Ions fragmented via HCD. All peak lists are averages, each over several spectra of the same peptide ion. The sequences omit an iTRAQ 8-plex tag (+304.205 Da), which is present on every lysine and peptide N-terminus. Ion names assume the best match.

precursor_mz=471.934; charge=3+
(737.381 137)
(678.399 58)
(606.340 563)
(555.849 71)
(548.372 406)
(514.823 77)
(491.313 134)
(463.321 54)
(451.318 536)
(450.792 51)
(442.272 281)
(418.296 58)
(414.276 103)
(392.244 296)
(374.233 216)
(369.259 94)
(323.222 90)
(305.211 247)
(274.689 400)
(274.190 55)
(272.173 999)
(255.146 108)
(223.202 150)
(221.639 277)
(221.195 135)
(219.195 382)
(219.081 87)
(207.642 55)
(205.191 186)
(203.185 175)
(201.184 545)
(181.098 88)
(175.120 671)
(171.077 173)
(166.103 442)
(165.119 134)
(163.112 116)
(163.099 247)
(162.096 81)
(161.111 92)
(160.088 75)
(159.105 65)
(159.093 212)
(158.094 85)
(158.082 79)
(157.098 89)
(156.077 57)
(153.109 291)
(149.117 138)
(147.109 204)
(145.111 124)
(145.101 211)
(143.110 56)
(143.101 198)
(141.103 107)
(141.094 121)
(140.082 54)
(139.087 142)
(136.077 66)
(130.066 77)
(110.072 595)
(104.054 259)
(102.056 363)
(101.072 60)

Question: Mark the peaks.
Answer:
y1 +K: 451.318
y2 +P: 548.372
y2++: 274.689
b1 +S: 392.244
b2 +V: 491.313
b3 +N(+0.98): 606.340
b4 +M: 737.381
a2: 463.321
immonium E: 102.056
immonium M: 104.054
tag ion: 305.211

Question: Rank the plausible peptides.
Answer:
1. SVN(+0.98)MEPK - secure

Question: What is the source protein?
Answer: Succinate dehydrogenase flavoprotein subunit (sdhA, P0AC41), residues 570 to 576.

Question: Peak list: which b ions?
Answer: b1, b2, b3 and b4.

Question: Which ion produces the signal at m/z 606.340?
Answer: m/z 606.340 is b3: the first 3 residues (SVN), charge 1+.

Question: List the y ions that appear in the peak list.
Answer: y1 and y2.